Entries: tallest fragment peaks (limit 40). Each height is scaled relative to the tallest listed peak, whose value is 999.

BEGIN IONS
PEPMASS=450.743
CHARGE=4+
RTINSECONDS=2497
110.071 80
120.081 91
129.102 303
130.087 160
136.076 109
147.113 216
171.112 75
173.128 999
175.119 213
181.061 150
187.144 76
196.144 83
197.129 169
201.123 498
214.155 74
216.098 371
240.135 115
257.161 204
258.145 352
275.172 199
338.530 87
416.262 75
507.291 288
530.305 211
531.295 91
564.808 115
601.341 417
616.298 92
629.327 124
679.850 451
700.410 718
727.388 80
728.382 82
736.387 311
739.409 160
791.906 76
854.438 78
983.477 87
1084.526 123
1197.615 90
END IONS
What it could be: {"LSQLTEDLRKPEDQK": "firm, 99%"}
Molecular formula: C76H130N22O28
Calculated monoisotopic mass: 1798.9425 Da
Bonds covered: 9 of 14
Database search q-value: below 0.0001
Observed mass: 1798.943 Da
Order taken from the database: L1-S2, L8-K10, P11-D13
Peak assignments: 147.113 is y1, 275.172 is y2, 616.298 is y5, 507.291 is y8++, 338.530 is y8+++, 564.808 is y9++, 629.327 is y10++, 679.850 is y11++, 736.387 is y12++, 201.123 is b2, 129.102 is y1-H2O, 130.087 is y1-NH3, 257.161 is y2-H2O, 258.145 is y2-NH3, 727.388 is y12-H2O++, 791.906 is y13-NH3++, 173.128 is a2, 216.098 is SQ internal
Likely also present: SIVANGLAR, 2+, precursor 450.77. Ions: 175.119 is y1, 416.262 is y4, 530.305 is y5, 601.341 is y6, 700.410 is y7

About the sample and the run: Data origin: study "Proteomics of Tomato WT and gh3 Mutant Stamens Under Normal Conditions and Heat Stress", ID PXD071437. Sample source (organism): Solanum lycopersicum. The sample: strain: Micro-Tom; material: stamens from 10 mm floral buds. Enzyme used for proteolysis: trypsin. Instrument: Q Exactive.